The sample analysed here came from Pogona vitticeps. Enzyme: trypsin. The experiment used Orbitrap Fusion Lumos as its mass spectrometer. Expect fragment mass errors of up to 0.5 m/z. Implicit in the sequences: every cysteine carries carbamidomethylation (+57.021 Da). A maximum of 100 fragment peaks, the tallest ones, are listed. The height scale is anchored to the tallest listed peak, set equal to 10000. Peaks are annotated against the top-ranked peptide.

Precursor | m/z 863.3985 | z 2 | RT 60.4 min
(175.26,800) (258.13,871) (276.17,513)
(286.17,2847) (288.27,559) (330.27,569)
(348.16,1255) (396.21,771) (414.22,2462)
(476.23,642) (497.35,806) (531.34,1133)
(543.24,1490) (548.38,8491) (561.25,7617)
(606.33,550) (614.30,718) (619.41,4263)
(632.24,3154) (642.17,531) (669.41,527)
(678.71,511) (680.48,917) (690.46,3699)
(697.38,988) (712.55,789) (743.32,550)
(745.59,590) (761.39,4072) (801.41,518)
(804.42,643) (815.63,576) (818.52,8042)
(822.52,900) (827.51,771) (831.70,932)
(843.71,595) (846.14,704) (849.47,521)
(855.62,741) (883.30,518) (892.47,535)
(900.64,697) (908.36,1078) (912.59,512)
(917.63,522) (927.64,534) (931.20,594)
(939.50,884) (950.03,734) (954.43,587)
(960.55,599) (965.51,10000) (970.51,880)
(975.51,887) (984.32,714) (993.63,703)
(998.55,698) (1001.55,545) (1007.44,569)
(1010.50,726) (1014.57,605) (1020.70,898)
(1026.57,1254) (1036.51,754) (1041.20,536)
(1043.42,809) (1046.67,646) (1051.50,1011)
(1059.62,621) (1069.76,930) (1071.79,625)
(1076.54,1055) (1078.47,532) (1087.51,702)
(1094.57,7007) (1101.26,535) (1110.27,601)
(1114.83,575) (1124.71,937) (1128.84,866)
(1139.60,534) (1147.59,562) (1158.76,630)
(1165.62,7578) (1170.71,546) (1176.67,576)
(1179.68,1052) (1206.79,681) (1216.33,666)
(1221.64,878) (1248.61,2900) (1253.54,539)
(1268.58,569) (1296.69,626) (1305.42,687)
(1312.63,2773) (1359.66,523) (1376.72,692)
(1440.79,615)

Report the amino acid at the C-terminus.
R, arginine.

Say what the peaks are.
m/z 175.26: y1
m/z 288.27: y2
m/z 548.38: y4
m/z 619.41: y5
m/z 690.46: y6
m/z 818.52: y8
m/z 965.51: y9
m/z 1094.57: y10
m/z 1165.62: y11
m/z 1312.63: y12
m/z 1440.79: y13
m/z 286.17: b3
m/z 414.22: b4
m/z 561.25: b5
m/z 632.24: b6
m/z 908.36: b8
m/z 1036.51: b10
m/z 531.34: y4-NH3
m/z 801.41: y8-NH3
m/z 1076.54: y10-H2O
m/z 1147.59: y11-H2O
m/z 396.21: b4-H2O
m/z 543.24: b5-H2O
m/z 614.30: b6-H2O
m/z 743.32: b7-H2O
m/z 258.13: a3
m/z 761.39: y7 or b7

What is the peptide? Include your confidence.
[Acetyl]-GDAQM[Oxidation]AEFGAAAPYLR
Confidence: 99%

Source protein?
Myosin-6 (LOC110087834, A0ABM5EJ37), residues 2 to 17.

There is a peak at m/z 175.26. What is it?
That peak, m/z 175.26, is y1: the last residue (R), charge 1+.